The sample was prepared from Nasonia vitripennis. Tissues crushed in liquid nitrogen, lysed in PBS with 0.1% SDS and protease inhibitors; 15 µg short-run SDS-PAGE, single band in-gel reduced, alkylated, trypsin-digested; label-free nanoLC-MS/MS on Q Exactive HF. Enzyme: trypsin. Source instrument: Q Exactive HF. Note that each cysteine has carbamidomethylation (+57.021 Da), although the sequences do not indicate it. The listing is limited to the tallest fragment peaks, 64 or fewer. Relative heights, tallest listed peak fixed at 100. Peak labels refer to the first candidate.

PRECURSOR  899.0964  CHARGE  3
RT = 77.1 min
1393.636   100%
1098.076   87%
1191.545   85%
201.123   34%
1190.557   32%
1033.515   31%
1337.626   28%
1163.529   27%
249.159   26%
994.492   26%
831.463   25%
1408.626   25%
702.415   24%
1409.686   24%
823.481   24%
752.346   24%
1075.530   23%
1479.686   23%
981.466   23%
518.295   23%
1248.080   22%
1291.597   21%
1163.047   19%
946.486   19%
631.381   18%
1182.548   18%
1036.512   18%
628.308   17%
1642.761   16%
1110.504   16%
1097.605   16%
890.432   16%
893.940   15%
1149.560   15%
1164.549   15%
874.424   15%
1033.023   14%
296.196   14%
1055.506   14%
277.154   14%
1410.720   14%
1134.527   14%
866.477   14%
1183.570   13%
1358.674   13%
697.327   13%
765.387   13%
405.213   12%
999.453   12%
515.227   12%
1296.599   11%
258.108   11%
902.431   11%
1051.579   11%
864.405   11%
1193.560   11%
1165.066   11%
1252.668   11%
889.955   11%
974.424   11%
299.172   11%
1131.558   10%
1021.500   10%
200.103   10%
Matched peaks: y4+ = 518.30, y5+ +I = 631.38, y6+ +A = 702.42, y7+ +E = 831.46, y8+ +D = 946.49, y9+ +E = 1075.53, y10+ +D = 1190.56, y11+ +F = 1337.63, y13+ +AA = 1479.69, y14+ +Y = 1642.76, y20++ = 1134.53, y22++ +GG = 1191.55, y23++ +L = 1248.08, y24++ +S = 1291.60, b2+ +LS = 201.12, y22-H2O++ = 1182.55, b3-H2O+ = 296.20
Likeliest peptide: LSLGGGTLGCHYAAFDEDEAIETIR
Estimated probability: 0.99
PTMs: only the fixed ones | Chemical formula: C116H179N31O41S | Calculated mass: 2694.2595 Da | Precursor error: +2.9 ppm | Explained intensity: 33% | Source protein: NADP-dependent oxidoreductase domain-containing protein (100114845, A0A7M7J559) | Protein positions: 162-186 | Taxon: Nasonia vitripennis | Precursor neutral mass: 2694.267 Da | Residues whose order the peaks leave open: G6-H11, E22-R25